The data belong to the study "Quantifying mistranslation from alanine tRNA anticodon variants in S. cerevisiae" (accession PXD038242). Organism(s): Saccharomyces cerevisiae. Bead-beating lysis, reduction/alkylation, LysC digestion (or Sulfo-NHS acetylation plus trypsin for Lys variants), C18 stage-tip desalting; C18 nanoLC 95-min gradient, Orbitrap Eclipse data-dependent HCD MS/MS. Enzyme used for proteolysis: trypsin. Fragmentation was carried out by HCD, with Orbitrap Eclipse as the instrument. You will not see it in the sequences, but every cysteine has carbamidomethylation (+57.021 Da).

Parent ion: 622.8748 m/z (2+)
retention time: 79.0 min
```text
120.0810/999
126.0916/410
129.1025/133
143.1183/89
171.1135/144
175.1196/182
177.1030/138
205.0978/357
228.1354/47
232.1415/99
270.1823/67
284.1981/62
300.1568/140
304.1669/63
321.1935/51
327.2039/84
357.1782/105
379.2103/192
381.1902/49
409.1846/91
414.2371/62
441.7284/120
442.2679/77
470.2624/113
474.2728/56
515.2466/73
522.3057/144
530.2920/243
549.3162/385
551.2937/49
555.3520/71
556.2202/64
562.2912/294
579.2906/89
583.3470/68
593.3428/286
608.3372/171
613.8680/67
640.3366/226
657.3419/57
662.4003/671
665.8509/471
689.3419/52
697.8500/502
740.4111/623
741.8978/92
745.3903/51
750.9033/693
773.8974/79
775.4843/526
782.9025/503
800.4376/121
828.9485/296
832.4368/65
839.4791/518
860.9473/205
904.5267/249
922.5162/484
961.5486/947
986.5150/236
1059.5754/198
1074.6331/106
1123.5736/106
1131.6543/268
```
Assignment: LGLGEIIK(ac)FGR, very high, 99%
PTMs: acetylation on K8; Molecular formula: C58H97N15O15; Calculated monoisotopic mass: 1243.7289 Da; Bond coverage: 10 of 10; Species: Saccharomyces cerevisiae; Measured neutral mass: 1243.735 Da; Residues the ladder does not order: none
Fragment matches: 120.0810 is imm F, 126.0916 is imm K(ac)-17, 143.1183 is a2, 171.1135 is b2, 175.1196 is y1, 228.1354 is int GLG, 232.1415 is y2, 284.1981 is b3, 300.1568 is int LGE, 357.1782 is int GLGE, 379.2103 is y3, 442.2679 is a5, 470.2624 is b5, 549.3162 is y4, 555.3520 is a6, 583.3470 is b6, 613.8680 is parent-18^2, 662.4003 is y5, 775.4843 is y6, 904.5267 is y7, 961.5486 is y8, 1074.6331 is y9, 1131.6543 is y10